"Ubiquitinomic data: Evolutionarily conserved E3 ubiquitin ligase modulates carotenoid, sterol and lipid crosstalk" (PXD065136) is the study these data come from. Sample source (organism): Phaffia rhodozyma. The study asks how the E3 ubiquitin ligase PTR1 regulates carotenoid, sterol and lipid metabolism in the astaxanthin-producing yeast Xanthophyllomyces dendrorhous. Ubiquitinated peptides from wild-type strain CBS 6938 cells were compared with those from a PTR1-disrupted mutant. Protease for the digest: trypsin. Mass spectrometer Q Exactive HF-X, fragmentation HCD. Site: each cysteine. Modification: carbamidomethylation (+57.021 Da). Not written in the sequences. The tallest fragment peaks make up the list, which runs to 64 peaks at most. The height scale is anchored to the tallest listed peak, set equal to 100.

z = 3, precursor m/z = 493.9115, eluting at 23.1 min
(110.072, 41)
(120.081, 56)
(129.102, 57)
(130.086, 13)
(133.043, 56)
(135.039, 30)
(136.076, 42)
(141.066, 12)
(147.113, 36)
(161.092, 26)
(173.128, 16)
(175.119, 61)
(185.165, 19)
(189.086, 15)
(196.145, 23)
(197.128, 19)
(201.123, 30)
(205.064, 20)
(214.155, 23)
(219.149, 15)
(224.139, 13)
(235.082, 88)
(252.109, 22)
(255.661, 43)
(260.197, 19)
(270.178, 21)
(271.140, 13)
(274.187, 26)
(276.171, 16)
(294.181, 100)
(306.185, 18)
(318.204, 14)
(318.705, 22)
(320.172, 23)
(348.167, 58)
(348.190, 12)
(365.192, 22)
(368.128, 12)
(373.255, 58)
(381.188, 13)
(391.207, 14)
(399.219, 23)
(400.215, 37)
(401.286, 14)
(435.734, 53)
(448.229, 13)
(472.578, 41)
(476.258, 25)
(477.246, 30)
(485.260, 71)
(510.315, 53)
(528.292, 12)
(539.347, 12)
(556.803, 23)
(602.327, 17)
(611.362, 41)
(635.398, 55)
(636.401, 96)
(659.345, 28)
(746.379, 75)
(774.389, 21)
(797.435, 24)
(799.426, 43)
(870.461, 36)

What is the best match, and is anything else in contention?
M(+15.99)GYK(+114.04)AGMTHVVR, very strong

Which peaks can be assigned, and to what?
110.072,imm(H)
136.076,imm(Y)
141.066,b2-CH4SO
175.119,y1
205.064,b2
255.661,y4^2
274.187,y2
306.185,y5^2
368.128,b3
373.255,y3
391.207,y7-H2O^2
400.215,y7^2
435.734,y8^2
472.578,parent-CH4SO^3
477.246,internal YK(+114.04)A
510.315,y4
556.803,y9^2
611.362,y5
799.426,y7
870.461,y8

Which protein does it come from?
60s ribosomal protein l3 (A0A0F7SSD0), residues 47 to 58.